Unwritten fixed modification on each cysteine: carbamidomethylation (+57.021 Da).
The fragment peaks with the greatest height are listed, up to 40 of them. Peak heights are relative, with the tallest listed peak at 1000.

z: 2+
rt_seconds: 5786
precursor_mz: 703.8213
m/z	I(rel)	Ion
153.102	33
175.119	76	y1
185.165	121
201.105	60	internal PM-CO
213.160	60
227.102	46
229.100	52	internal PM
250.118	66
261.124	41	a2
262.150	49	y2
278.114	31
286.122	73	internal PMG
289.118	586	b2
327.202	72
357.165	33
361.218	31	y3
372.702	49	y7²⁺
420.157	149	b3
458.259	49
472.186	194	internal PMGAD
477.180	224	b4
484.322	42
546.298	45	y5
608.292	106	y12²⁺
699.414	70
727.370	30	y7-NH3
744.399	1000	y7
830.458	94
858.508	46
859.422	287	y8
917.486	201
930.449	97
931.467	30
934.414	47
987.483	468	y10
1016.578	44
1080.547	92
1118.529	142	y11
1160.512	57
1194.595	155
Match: (fo)-YPMGADPTGQVSR (90%)
Formula: C59H91N17O21S; Calculated mass: 1405.6296 Da; Precursor error: -1.1 ppm; Explained intensity: 71%; Bond coverage: 10 of 12; From protein: Alkyl hydroperoxide reductase C (ahpC1, O66779); Residues: 112-124; Taxon: Aquifex aeolicus; Precursor neutral mass: 1405.628 Da; Stretches of unproven order: P7-T8, G9-Q10

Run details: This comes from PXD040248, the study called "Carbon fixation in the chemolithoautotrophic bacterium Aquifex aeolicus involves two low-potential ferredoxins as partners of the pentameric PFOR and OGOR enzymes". Organism of origin: Aquifex aeolicus. The proteins had been digested by trypsin. Note that the data were acquired on Q Exactive with HCD fragmentation.